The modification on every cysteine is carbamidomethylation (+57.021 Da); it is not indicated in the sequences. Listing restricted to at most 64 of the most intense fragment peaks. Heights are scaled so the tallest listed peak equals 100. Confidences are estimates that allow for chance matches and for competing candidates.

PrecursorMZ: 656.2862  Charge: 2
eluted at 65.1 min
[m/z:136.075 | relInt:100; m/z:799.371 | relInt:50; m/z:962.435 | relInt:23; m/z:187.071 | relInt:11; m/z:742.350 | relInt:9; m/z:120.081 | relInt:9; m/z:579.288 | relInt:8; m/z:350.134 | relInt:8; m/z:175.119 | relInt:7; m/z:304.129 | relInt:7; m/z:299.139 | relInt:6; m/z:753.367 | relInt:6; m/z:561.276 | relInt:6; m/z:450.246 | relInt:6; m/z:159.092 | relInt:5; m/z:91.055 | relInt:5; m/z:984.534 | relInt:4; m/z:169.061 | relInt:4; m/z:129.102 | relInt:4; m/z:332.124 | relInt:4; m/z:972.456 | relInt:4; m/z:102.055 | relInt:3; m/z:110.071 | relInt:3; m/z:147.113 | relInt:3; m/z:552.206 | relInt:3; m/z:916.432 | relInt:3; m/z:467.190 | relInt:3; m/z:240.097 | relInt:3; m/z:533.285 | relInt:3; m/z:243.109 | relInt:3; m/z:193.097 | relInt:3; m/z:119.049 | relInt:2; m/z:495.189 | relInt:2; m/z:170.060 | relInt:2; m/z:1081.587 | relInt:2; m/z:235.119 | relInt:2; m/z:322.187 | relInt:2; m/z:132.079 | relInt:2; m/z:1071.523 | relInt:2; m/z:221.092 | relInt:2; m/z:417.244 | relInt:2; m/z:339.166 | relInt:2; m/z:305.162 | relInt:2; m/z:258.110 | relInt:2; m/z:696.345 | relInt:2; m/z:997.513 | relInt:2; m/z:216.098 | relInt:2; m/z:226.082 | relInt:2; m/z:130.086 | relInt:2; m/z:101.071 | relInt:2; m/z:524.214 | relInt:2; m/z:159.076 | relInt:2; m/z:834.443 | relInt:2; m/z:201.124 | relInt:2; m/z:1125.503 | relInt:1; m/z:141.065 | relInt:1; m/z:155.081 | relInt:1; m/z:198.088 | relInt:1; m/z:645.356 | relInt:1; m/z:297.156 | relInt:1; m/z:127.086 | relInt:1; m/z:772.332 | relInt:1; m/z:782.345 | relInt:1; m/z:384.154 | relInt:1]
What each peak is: y1 +R = 175.119 | y2 +F = 322.187 | y4 +GA = 450.246 | y5 +T(fo) = 579.288 | y6 +Y = 742.350 | y7 +G = 799.371 | y8 +Y = 962.435 | y9 +Y = 1125.503 | b2 +EG = 187.071 | b3 +Y = 350.134 | y2-NH3 = 305.162 | y5-H2O = 561.276 | y7-NH3 = 782.345 | b2-H2O = 169.061 | b3-H2O = 332.124 | b4-H2O = 495.189 | b5-H2O = 552.206 | a1 = 102.055 | a2 = 159.076 | int(GY-CO) = 193.097 | int(GY) = 221.092 | int(T(fo)GA-H2O) = 240.097 | int(T(fo)GA) = 258.110 | int(GYY) = 384.154 | Imm-F = 120.081 | Imm-Y = 136.075
Candidate sequences:
1. EGYYGYT(fo)GAFR - good, 90%
Modifications: formylation on T7 | Theoretical neutral mass: 1310.5568 Da | Mass error: +0.8 ppm | Share of listed intensity explained: 73% | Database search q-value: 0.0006 | Protein: Serotransferrin (TF, P02787) | Protein's organism: Homo sapiens | Order not fixed by the main ion series: E1-G2, G8-A9

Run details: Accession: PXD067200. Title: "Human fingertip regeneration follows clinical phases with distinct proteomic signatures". The biological source of the sample is Homo sapiens. The sample: material: wound fluid; clinical group: fingertip amputation wound; treatment: silicone finger cap. The peptides result from digestion with trypsin. Source instrument: Q Exactive HF.